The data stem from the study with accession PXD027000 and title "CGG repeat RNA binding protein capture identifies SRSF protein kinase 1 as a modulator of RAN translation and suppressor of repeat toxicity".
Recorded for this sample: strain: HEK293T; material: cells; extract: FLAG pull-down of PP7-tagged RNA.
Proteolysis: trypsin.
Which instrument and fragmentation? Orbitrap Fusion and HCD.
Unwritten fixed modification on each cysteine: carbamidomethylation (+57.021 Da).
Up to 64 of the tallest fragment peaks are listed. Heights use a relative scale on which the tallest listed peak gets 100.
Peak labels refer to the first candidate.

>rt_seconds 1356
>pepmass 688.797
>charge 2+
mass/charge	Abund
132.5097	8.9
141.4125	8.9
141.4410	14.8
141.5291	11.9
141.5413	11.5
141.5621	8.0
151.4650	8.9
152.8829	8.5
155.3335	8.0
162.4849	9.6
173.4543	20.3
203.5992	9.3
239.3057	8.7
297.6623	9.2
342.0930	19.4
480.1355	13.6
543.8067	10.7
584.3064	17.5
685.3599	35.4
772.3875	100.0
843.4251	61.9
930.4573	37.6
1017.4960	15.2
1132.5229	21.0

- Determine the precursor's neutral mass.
  Neutral mass: 1375.579 Da; formula: (m/z − 1.00728) × 2.

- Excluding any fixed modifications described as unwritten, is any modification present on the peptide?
  Yes - a heavy SILAC label on R13.

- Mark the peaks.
  584.3064 -> y5, 685.3599 -> y6, 772.3875 -> y7, 843.4251 -> y8, 930.4573 -> y9, 1017.4960 -> y10, 1132.5229 -> y11, 342.0930 -> b3-H2O

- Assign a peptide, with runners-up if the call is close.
  EDDSSASTSQSTR[+6.0201] (high, 99%)

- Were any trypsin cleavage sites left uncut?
  No site was missed.

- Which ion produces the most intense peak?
  m/z 772.3875 is due to y7, that is, the last 7 residues (STSQSTR), charge 1+.

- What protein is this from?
  Eukaryotic translation initiation factor 4B (EIF4B, P23588), residues 344 to 356.